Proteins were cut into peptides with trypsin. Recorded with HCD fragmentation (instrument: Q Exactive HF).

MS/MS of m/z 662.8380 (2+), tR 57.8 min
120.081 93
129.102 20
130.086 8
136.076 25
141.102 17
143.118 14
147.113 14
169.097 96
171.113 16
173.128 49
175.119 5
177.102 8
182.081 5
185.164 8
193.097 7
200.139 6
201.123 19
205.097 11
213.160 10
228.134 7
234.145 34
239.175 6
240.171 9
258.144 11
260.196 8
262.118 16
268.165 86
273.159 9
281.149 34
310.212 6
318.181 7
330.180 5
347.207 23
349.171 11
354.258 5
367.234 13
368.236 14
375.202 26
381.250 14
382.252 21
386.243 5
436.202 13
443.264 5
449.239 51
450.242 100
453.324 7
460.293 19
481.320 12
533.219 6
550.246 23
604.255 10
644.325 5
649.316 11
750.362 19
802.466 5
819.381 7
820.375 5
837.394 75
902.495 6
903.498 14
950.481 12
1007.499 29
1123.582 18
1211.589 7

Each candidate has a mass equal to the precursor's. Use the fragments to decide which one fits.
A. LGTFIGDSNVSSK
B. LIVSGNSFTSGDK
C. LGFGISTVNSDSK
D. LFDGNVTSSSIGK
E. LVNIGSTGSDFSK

Answer: C (LGFGISTVNSDSK). Number of matched b and y ions: 4 for A, 2 for B, 14 for C, 2 for D and 4 for E.

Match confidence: high
Ions assigned: 120.081 [imm(F)]; 129.102 [y1-H2O]; 130.086 [y1-NH3]; 143.118 [a2]; 147.113 [y1]; 171.113 [b2]; 234.145 [y2]; 258.144 [internal GIS]; 262.118 [internal GFG]; 318.181 [b3]; 347.207 [a4]; 349.171 [y3]; 375.202 [b4]; 436.202 [y4]; 533.219 [y5-NH3]; 550.246 [y5]; 649.316 [y6]; 750.362 [y7]; 819.381 [y8-H2O]; 820.375 [y8-NH3]; 837.394 [y8]; 950.481 [y9]; 1007.499 [y10]; 1211.589 [y12]